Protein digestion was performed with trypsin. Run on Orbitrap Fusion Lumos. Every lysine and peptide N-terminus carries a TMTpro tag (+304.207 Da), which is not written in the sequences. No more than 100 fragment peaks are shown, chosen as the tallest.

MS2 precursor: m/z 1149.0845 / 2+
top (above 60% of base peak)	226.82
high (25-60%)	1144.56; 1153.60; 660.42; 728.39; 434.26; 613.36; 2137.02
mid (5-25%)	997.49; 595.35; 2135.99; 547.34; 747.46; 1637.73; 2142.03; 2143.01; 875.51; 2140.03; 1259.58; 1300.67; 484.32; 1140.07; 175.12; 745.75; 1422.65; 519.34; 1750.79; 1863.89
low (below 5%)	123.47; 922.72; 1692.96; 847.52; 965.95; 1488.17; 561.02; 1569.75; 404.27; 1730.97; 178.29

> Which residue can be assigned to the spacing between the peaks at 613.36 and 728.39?
For a gap of 115.03, the match is aspartate (D), with residue mass 115.03.

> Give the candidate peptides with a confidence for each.
ELLSQYDFPGDDT(+27.99)PIVR [fairly high]

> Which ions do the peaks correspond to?
y1 at 175.12, y4 at 484.32, y5 at 613.36, y6 at 728.39, y9 at 997.49, y10 at 1144.56, y11 at 1259.58, y12 at 1422.65, y14 at 1637.73, y16 at 1863.89, b1 at 434.26, b2 at 547.34, b3 at 660.42, b4 at 747.46, b5 at 875.51, b7 at 1153.60, b8 at 1300.67, y5-H2O at 595.35, a2 at 519.34, p-H2O^2 at 1140.07